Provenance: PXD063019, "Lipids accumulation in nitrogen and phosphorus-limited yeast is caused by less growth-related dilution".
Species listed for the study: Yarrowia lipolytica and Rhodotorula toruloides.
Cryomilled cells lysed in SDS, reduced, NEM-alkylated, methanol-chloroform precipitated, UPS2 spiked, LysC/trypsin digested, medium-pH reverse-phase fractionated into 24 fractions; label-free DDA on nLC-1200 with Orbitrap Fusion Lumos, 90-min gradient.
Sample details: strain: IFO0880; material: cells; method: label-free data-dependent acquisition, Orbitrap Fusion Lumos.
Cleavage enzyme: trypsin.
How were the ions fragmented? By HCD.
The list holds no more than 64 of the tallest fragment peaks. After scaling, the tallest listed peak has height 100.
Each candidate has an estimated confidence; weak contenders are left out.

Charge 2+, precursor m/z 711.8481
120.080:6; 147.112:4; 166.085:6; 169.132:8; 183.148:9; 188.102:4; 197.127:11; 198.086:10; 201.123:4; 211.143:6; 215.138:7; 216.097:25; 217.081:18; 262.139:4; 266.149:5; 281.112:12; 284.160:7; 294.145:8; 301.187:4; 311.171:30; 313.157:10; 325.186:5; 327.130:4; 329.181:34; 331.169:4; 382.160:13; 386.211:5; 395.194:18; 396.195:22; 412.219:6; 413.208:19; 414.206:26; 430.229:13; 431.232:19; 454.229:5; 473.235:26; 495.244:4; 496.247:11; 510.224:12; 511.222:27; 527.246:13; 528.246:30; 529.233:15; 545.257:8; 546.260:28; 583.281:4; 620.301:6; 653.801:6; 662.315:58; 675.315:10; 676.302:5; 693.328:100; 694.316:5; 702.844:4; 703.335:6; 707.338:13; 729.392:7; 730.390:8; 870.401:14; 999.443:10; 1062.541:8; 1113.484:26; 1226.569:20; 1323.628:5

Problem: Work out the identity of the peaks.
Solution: 147.112 (y1); 262.139 (y2); 473.235 (y4); 620.301 (y5); 707.338 (y6); 870.401 (y7); 999.443 (y8); 1113.484 (y9); 1226.569 (y10); 1323.628 (y11); 662.315 (y11^2); 197.127 (b2); 653.801 (y11-NH3^2); 169.132 (a2); 702.844 (p-H2O^2); 703.335 (p-NH3^2); 325.186 (internal PLN); 327.130 (internal PND); 454.229 (internal PLNE); 120.080 (imm(F))

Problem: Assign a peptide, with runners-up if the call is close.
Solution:
- VPLNEYSFPNDK | high

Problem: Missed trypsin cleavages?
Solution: Zero.